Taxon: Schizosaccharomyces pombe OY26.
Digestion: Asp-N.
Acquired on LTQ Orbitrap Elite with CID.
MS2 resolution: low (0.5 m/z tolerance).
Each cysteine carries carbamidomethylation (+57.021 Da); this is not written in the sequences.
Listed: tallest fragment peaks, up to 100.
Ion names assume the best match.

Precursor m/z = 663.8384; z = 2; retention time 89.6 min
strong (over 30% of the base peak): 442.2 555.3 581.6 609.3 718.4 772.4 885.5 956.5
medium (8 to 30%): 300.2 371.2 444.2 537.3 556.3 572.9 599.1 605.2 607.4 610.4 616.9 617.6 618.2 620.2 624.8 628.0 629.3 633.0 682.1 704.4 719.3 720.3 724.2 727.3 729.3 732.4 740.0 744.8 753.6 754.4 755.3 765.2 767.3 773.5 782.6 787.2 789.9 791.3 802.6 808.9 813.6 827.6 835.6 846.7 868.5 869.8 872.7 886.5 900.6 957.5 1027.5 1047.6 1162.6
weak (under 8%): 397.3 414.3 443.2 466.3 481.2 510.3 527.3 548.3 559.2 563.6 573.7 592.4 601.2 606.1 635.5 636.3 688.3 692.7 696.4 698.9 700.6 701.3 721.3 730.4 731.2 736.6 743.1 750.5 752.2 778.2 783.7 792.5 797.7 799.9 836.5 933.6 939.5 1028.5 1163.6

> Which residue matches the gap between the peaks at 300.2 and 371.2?
The residue matching the gap of 71.0 is alanine (A), residue mass 71.0.

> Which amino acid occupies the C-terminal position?
Phenylalanine, i.e. F.

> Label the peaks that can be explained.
{"300.2": "b3", "371.2": "b4", "414.3": "a5", "442.2": "b5", "481.2": "y4", "527.3": "a6", "537.3": "b6-H2O", "555.3": "b6", "556.3": "b6 iso1", "581.6": "b11 2+", "609.3": "y5", "610.4": "y5 iso1", "718.4": "b7", "719.3": "b7 iso1", "772.4": "y6", "773.5": "y6 iso1", "885.5": "y7", "886.5": "y7 iso1", "933.6": "b9", "939.5": "y8-NH3", "956.5": "y8", "957.5": "y8 iso1", "1027.5": "y9", "1028.5": "y9 iso1", "1047.6": "b10"}

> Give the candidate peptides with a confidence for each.
  DALAALYKSNNF	0.99